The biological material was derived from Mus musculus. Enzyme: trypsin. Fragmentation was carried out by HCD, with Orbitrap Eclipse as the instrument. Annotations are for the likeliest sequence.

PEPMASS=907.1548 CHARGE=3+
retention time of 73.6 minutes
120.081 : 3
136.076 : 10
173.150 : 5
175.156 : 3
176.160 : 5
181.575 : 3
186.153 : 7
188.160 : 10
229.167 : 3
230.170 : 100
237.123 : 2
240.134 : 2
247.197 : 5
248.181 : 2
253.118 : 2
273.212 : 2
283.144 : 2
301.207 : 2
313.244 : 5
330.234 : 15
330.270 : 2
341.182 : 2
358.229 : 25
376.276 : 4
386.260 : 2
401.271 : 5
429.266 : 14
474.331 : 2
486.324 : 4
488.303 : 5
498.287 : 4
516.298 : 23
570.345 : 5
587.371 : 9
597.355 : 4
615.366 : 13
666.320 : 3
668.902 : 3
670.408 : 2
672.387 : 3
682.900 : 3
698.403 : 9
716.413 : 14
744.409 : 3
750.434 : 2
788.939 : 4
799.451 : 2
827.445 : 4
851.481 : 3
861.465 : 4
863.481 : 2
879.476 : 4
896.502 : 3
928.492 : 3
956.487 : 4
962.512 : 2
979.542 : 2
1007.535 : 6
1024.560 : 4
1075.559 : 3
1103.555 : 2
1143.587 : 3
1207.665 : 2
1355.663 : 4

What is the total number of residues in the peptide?
Its length is 17 residues.

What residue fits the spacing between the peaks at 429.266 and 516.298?
The separation is 87.032, consistent with serine (S) at residue mass 87.032.

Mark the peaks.
y2 253.118 | y7 1143.587 | y9 1355.663 | b1 358.229 | b2 429.266 | b3 516.298 | b4 615.366 | b5 716.413 | b6 879.476 | b7 1007.535 | b8²⁺ 682.900 | b10²⁺ 788.939 | b3-H2O 498.287 | b4-H2O 597.355 | b5-H2O 698.403 | b6-H2O 861.465 | a1 330.234 | a2 401.271 | a3 488.303 | a4 587.371 | a6 851.481 | a7 979.542 | int(QK[TMT6plex]) 486.324 | int(K[TMT6plex]PD) 570.345 | int(K[TMT6plex]QEE) 744.409 | int(TYQK[TMT6plex]) 750.434 | int(PDK[TMT6plex]QE) 827.445 | int(PDK[TMT6plex]QEE) 956.487 | Imm-F 120.081 | Imm-Y 136.076 | whole tag 230.170

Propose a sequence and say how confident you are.
1. [TMT6plex]-QASVTYQK[TMT6plex]PDK[TMT6plex]QEEFYA	near certain